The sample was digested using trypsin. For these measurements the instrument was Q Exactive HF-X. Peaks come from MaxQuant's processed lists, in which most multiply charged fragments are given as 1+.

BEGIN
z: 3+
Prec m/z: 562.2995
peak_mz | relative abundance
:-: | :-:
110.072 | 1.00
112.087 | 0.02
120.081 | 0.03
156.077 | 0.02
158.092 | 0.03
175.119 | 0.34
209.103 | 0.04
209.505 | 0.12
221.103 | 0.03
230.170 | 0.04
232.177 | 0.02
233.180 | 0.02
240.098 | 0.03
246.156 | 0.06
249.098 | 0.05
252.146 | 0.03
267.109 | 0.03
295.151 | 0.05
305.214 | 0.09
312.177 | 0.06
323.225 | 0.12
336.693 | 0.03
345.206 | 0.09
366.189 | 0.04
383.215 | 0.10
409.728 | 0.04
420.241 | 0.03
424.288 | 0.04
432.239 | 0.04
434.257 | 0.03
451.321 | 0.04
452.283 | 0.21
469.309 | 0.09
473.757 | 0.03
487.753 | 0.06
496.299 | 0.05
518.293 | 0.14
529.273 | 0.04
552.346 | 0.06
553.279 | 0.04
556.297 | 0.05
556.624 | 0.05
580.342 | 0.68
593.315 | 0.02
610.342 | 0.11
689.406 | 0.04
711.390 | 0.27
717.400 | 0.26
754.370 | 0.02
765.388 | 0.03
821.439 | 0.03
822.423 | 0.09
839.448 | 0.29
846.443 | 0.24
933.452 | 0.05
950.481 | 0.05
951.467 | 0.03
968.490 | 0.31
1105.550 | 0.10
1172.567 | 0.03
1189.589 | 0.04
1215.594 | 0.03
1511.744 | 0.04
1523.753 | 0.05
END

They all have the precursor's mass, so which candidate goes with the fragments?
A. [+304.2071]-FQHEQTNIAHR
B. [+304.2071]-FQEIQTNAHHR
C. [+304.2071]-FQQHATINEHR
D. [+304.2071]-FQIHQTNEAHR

Candidate A. Number of matched b and y ions: 16 for A, 6 for B, 6 for C and 7 for D.

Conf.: 99%
Marked peaks:
y1 175.119
y2 312.177
y3 383.215
y4 496.299
y5 610.342
y6 711.390
y7 839.448
y8 968.490
y9 1105.550
y9++ 553.279
b1 452.283
b2 580.342
b3 717.400
b4 846.443
b5++ 487.753
b7 1189.589
y1-NH3 158.092
y2-NH3 295.151
y3-NH3 366.189
y5-NH3 593.315
y7-H2O 821.439
y7-NH3 822.423
y8-H2O 950.481
y8-NH3 951.467
y10-H2O 1215.594
b6-H2O++ 529.273
b7-NH3 1172.567
a1 424.288
a2 552.346
a3 689.406
precursor-H2O+++ 556.297
precursor-NH3+++ 556.624
AH internal 209.103
HE-H2O internal 249.098
HE internal 267.109
imm. H 110.072
imm. R-NH3 112.087
imm. F 120.081
cleaved tag 305.214